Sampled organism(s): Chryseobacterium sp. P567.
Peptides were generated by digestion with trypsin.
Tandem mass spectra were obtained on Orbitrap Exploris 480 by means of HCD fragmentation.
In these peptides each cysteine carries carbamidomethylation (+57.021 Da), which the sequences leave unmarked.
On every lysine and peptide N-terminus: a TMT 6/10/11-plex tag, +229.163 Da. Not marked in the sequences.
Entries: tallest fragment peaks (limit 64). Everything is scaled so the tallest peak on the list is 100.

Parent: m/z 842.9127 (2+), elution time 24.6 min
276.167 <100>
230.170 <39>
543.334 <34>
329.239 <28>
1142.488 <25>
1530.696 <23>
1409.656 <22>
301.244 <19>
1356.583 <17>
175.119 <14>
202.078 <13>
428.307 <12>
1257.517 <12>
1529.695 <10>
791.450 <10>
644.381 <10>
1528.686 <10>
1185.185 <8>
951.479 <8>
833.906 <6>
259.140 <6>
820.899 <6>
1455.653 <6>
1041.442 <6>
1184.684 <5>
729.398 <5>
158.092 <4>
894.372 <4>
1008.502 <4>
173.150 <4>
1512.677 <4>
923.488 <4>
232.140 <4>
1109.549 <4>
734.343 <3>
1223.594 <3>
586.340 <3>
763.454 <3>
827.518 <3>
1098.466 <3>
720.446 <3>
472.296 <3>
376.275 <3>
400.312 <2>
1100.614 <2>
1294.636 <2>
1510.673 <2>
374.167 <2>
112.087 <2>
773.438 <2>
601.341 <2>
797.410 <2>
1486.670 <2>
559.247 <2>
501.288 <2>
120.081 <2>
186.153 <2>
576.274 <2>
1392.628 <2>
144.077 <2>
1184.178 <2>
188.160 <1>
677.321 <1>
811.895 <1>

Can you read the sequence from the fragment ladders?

With m/z 842.9127 and charge 2+, the precursor has a neutral mass of 1683.811 Da.

y series from the C-terminal end, starting value H2O + H+ (19.018):
y1 175.119: +156.101 = R
y2 276.167: +101.048 = T
y? 576.274: +300.107 = a gap consistent with H + Y, or N + W
y? 677.321: +101.047 = T
y? 734.343: +57.022 = G
y? 894.372: +160.029 = C(+57.02)
y? 1041.442: +147.070 = F
y? 1142.488: +101.046 = T
y? 1257.517: +115.029 = D
y? 1356.583: +99.066 = V
Subtracting the last y ion from MH+: 328.24 = V with the terminal +229.16

b ions read from the N-terminal end; the starting point is a proton (1.007):
b1 329.239: +328.232 = V with the terminal +229.16
b2 428.307: +99.068 = V
b3 543.334: +115.027 = D
b4 644.381: +101.047 = T
b5 791.450: +147.069 = F
b6 951.479: +160.029 = C(+57.02)
b7 1008.502: +57.023 = G
b8 1109.549: +101.047 = T
b9 1223.594: +114.045 = N
b10 1294.636: +71.042 = A
b11 1409.656: +115.020 = D
End of the b ladder to MH+ - H2O: 257.15 = a gap consistent with R + T

So the match is VVDTFCGTNADTR, and its mass works out to 1683.809 Da.

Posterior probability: 99%
Assigned peaks: {"y1": 175.119, "y2": 276.167, "y5": 576.274, "y6": 677.321, "y7": 734.343, "y8": 894.372, "y9": 1041.442, "y10": 1142.488, "y11": 1257.517, "y12": 1356.583, "b1": 329.239, "b2": 428.307, "b3": 543.334, "b4": 644.381, "b5": 791.450, "b6": 951.479, "b7": 1008.502, "b8": 1109.549, "b9": 1223.594, "b10": 1294.636, "b11": 1409.656, "y1-NH3": 158.092, "y2-NH3": 259.140, "y3-NH3": 374.167, "y5-NH3": 559.247, "b5-H2O": 773.438, "b11-NH3": 1392.628, "a1": 301.244, "a2": 400.312, "a5": 763.454, "a6": 923.488, "p-H2O++": 833.906, "immonium R-NH3": 112.087, "immonium F": 120.081, "cleaved tag": 230.170}